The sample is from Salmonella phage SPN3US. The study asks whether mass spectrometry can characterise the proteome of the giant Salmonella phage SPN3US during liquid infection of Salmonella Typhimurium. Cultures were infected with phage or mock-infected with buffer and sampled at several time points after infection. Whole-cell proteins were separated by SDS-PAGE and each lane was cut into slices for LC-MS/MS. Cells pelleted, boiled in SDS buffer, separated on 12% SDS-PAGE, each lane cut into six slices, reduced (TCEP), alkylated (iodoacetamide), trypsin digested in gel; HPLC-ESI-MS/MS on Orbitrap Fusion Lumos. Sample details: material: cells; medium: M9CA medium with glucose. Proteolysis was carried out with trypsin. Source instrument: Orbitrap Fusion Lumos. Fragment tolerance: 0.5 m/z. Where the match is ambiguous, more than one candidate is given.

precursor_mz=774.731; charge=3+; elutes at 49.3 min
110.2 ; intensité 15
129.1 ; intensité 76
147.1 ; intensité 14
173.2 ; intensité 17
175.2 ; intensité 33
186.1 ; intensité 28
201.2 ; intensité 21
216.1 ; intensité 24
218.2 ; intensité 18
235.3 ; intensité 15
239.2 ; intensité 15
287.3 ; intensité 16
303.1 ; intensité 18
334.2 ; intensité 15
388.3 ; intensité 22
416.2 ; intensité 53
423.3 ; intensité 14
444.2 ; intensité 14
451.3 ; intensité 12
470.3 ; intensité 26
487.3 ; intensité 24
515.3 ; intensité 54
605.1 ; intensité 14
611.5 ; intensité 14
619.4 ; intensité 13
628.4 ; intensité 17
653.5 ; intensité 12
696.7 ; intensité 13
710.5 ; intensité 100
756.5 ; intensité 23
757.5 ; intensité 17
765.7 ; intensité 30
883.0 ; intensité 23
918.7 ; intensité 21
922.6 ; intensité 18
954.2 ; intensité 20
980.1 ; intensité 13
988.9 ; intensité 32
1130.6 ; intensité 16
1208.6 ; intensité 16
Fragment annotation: 147.1 is y1 +K | 218.2 is y2 +A | 619.4 is y7 | 922.6 is y10 +TSD | 1208.6 is y12 +TK[+57.0215] | 605.1 is y12++ | 696.7 is y14++ +AI | 883.0 is y18++ | 918.7 is y19++ +A | 954.2 is y20++ +A | 201.2 is b2 +LS | 416.2 is b4 +SQ | 487.3 is b5 +A | 129.1 is y1-H2O | 444.2 is y5-NH3 | 470.3 is b5-NH3 | 173.2 is a2 | 388.3 is a4
Candidate sequences:
1) LSSQAADSAVAITK[+57.0215]TSDGTATAAK 40%
2) none of these 60%
Observed mass: 2321.171 Da